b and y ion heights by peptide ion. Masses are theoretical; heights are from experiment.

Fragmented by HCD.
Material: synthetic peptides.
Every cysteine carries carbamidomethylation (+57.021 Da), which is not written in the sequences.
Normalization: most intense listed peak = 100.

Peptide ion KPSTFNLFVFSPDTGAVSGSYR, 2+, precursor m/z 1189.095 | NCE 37
1816.886 = 6 <y17+>;
1702.844 = 12 <y16+>;
1589.759 = 36 <y15+>;
1442.691 = 38 <y14+>;
1343.623 = 57 <y13+>;
1196.554 = 43 <y12+>;
1109.522 = 47 <y11+>;
1034.567 = 8 <b9+>;
1012.469 = 6 <y10+>;
935.499 = 11 <b8+>;
897.442 = 100 <y9+>;
796.395 = 13 <y8+>;
788.430 = 11 <b7+>;
739.373 = 6 <y7+>;
675.346 = 11 <b6+>;
668.336 = 8 <y6+>;
569.268 = 14 <y5+>;
561.303 = 8 <b5+>;
482.236 = 9 <y4+>;
425.214 = 4 <y3+>;
414.235 = 3 <b4+>;
338.182 = 6 <y2+>;
313.187 = 5 <b3+>;
226.155 = 23 <b2+>;
175.119 = 20 <y1+>

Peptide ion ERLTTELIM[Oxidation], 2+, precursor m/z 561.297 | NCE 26
956.541 = 100 <b8+>;
843.457 = 63 <b7+>;
730.373 = 21 <b6+>;
622.312 = 1 <y5+>;
601.330 = 3 <b5+>;
500.283 = 2 <b4+>;
478.774 = 2 <b8++>;
422.232 = 6 <b7++>;
392.221 = 4 <y3+>;
365.690 = 2 <b6++>;
279.137 = 29 <y2+>;
166.053 = 85 <y1+>

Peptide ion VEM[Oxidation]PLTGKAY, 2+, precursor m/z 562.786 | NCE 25
1025.497 = 3 <y9+>;
943.492 = 5 <b9+>;
896.455 = 22 <y8+>;
872.455 = 3 <b8+>;
749.419 = 100 <y7+>;
744.360 = 1 <b7+>;
687.338 = 3 <b6+>;
652.366 = 4 <y6+>;
586.291 = 4 <b5+>;
539.282 = 13 <y5+>;
513.252 = 7 <y9++>;
472.250 = 7 <b9++>;
448.731 = 55 <y8++>;
438.235 = 10 <y4+>;
381.213 = 1 <y3+>;
376.154 = 34 <b3+>;
375.213 = 6 <y7++>;
253.118 = 6 <y2+>;
229.118 = 24 <b2+>;
182.081 = 7 <y1+>

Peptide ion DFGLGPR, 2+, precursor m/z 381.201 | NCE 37
499.299 = 100 <y5+>;
442.277 = 17 <y4+>;
329.193 = 40 <y3+>;
320.124 = 6 <b3+>;
272.172 = 8 <y2+>;
263.103 = 21 <b2+>;
175.119 = 20 <y1+>

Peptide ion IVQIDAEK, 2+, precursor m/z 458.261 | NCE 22
802.430 = 19 <y7+>;
703.362 = 100 <y6+>;
575.304 = 20 <y5+>;
462.219 = 6 <y4+>;
401.719 = 7 <y7++>;
352.185 = 9 <y6++>;
347.193 = 3 <y3+>;
341.218 = 9 <b3+>;
213.160 = 38 <b2+>;
147.113 = 1 <y1+>

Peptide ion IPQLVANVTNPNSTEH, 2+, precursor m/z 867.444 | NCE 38
1395.686 = 1 <y13+>;
1282.602 = 3 <y12+>;
1183.534 = 6 <y11+>;
1112.497 = 3 <y10+>;
998.454 = 3 <y9+>;
899.385 = 8 <y8+>;
798.338 = 8 <y7+>;
736.435 = 2 <b7+>;
684.295 = 52 <y6+>;
622.392 = 2 <b6+>;
587.242 = 4 <y5+>;
551.355 = 5 <b5+>;
473.199 = 15 <y4+>;
452.287 = 18 <b4+>;
386.167 = 10 <y3+>;
339.203 = 100 <b3+>;
285.119 = 12 <y2+>;
211.144 = 12 <b2+>;
156.077 = 53 <y1+>

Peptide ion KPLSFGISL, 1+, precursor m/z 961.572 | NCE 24
833.477 = 20 <y8+>;
830.477 = 41 <b8+>;
743.445 = 100 <b7+>;
736.424 = 13 <y7+>;
630.361 = 12 <b6+>;
623.340 = 7 <y6+>;
573.340 = 27 <b5+>;
426.271 = 15 <b4+>;
339.239 = 12 <b3+>;
226.155 = 4 <b2+>

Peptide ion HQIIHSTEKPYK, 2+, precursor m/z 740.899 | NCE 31
1343.732 = 18 <y11+>;
1215.673 = 89 <y10+>;
1102.589 = 56 <y9+>;
1074.569 = 51 <b9+>;
989.505 = 54 <y8+>;
946.474 = 23 <b8+>;
852.446 = 30 <y7+>;
765.414 = 12 <y6+>;
672.370 = 43 <y11++>;
667.846 = 41 <b11++>;
664.366 = 25 <y5+>;
629.352 = 24 <b5+>;
586.315 = 17 <b10++>;
535.324 = 35 <y4+>;
492.293 = 52 <b4+>;
407.229 = 100 <y3+>;
379.209 = 44 <b3+>;
310.176 = 11 <y2+>;
266.125 = 97 <b2+>;
147.113 = 10 <y1+>